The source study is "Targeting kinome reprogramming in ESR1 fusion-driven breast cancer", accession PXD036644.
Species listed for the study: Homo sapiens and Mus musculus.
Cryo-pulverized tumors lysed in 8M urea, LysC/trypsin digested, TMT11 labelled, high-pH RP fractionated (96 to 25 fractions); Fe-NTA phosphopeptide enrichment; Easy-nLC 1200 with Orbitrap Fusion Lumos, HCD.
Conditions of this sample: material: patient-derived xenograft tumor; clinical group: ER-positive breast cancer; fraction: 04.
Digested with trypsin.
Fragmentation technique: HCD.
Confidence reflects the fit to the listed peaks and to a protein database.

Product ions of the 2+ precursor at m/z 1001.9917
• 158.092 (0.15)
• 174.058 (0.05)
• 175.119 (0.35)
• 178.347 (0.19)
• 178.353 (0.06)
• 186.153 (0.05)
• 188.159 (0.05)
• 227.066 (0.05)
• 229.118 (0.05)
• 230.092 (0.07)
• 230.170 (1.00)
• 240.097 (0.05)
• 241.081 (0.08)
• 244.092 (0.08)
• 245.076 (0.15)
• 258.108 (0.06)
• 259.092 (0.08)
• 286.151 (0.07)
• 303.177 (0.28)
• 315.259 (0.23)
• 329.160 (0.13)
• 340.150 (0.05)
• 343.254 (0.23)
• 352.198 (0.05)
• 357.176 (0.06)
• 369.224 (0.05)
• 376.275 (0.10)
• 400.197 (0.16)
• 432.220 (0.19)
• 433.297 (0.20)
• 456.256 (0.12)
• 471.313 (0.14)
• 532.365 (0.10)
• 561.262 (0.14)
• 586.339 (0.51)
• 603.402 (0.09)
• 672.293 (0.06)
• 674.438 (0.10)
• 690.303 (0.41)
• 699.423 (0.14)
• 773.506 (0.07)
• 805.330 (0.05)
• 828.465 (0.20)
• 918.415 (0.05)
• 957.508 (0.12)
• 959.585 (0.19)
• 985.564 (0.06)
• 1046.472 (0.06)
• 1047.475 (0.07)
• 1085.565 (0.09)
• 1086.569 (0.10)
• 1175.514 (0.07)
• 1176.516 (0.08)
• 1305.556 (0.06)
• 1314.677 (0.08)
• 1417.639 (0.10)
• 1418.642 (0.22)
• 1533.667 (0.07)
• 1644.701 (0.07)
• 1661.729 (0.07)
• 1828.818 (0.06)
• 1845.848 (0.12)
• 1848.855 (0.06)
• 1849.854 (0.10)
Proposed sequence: [TMT6plex]-IQDLEEQLDEEEGAR
Estimated probability: 0.99
Chemical formula: C80[13C]4H136N21[15N]O34; Calculated mass: 2001.9694 Da; Precursor mass error: -0.3 ppm; Intensity explained: 66%; Neutral mass: 2001.969 Da; Cleavage: one end was not made by the enzyme
Annotated peaks: y(1)-NH3 at 158.092, y(1) at 175.119, internal-DE-H2O at 227.066, internal-DL at 229.118, tag ion at 230.170, internal-EQ-H2O at 240.097, internal-EE-H2O at 241.081, internal-QD at 244.092, internal-DE at 245.076, internal-EQ at 258.108, internal-EE at 259.092, y(3)-NH3 at 286.151, y(3) at 303.177, a(1) at 315.259, b(1) at 343.254, internal-QDL at 357.176, y(4) at 432.220, b(2) at 471.313, y(5) at 561.262, b(3) at 586.339, y(6)-H2O at 672.293, y(6) at 690.303, b(4) at 699.423, y(7) at 805.330, b(5) at 828.465, y(8) at 918.415, b(6) at 957.508, y(9) at 1046.472, y(9) iso1 at 1047.475, b(7) at 1085.565, b(7) iso1 at 1086.569, y(10) at 1175.514, y(10) iso1 at 1176.516, y(12) at 1417.639